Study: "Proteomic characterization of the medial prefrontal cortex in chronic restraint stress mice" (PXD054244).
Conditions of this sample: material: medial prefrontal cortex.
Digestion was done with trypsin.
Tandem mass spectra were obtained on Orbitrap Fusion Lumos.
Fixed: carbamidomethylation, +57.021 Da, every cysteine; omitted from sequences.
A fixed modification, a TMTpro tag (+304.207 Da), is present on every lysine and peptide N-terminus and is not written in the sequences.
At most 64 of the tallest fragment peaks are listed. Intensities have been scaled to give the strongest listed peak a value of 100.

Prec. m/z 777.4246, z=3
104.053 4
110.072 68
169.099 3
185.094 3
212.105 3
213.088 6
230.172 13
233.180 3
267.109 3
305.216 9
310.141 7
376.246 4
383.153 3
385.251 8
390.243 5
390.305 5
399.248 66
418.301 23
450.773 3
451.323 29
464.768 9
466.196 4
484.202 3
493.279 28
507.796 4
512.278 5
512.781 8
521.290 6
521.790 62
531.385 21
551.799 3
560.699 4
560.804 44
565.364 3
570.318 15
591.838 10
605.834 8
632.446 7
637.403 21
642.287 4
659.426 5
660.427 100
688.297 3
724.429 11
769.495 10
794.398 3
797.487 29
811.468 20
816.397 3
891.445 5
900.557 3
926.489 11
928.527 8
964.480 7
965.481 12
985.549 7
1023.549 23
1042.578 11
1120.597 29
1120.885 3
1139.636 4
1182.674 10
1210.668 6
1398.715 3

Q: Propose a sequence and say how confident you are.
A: LLEHMGGPAPPDSSWK (prob. 0.99)

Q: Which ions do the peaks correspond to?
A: 104.053 is imm M; 110.072 is imm H; 169.099 is internal-PA; 185.094 is internal-PD-CO; 212.105 is internal-GGP; 213.088 is internal-PD; 267.109 is internal-EH; 305.216 is intact tag; 310.141 is internal-PPD; 383.153 is internal-HMGG; 390.243 is b4-H2O^2; 390.305 is a1; 399.248 is b4^2; 418.301 is b1; 451.323 is y1; 464.768 is b5^2; 493.279 is b6^2; 512.278 is y6^2; 512.781 is b7-H2O^2; 521.790 is b7^2; 531.385 is b2; 551.799 is y7-H2O^2; 560.804 is y7^2; 570.318 is b8^2; 605.834 is b9^2; 637.403 is y2; 660.427 is b3; 724.429 is y3; 769.495 is a4; 797.487 is b4; 811.468 is y4; 891.445 is y14-H2O^2; 926.489 is y5; 928.527 is b5; 985.549 is b6; 1023.549 is y6; 1042.578 is b7; 1120.597 is y7; 1139.636 is b8; 1182.674 is a9; 1210.668 is b9

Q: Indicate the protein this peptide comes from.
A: Glutamate carboxypeptidase 2 (Folh1, O35409), residues 307 to 322.